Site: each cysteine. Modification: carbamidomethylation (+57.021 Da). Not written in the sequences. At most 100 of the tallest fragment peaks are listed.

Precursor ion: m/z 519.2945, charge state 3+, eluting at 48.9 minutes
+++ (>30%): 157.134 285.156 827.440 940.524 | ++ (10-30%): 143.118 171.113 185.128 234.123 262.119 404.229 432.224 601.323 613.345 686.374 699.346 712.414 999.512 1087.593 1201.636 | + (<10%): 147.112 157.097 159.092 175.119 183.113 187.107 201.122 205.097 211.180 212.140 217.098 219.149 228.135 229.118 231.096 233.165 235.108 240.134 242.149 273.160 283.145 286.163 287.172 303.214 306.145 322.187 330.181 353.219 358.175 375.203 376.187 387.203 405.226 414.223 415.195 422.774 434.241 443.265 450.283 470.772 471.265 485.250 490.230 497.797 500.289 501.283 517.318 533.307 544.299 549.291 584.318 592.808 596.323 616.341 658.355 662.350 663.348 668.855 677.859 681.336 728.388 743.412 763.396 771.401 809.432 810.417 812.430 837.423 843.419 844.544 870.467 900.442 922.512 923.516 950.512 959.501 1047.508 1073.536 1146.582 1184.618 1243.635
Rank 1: AIGLNFIDVYFRK [firm, 99%]
Formula: C75H114N18O18
Calculated monoisotopic mass: 1554.8558 Da
Intensity explained: 74%
Bonds covered: 11 of 12
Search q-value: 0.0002
Observed mass: 1554.862 Da
Order not fixed by the main ion series: A1-I2
Assignments:
147.11	y1
303.21	y2
450.28	y3
613.35	y4
712.41	y5
827.44	y6
414.22	y6^2
940.52	y7
1087.59	y8
544.30	y8^2
1201.64	y9
601.32	y9^2
686.37	y11^2
185.13	b2
242.15	b3
616.34	b6
596.32	y4-NH3
809.43	y6-H2O
810.42	y6-NH3
922.51	y7-H2O
1184.62	y9-NH3
592.81	y9-NH3^2
677.86	y11-NH3^2
157.13	a2
143.12	internal IG-CO
171.11	internal IG
201.12	internal ID-CO
228.14	internal LN
229.12	internal ID
234.12	internal NF-CO
262.12	internal NF
285.16	internal GLN
375.20	internal LNF
376.19	internal FID
432.22	internal GLNF
490.23	internal NFID

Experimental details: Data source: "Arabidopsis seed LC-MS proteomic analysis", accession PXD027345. Biological source: Arabidopsis thaliana. The sample: strain: Columbia-0; material: germinating seeds; genotype: wild type; extract: total protein, chloroform/methanol precipitation, tryptic digest. Protease: trypsin. Instrument and fragmentation method: Q Exactive HF, HCD.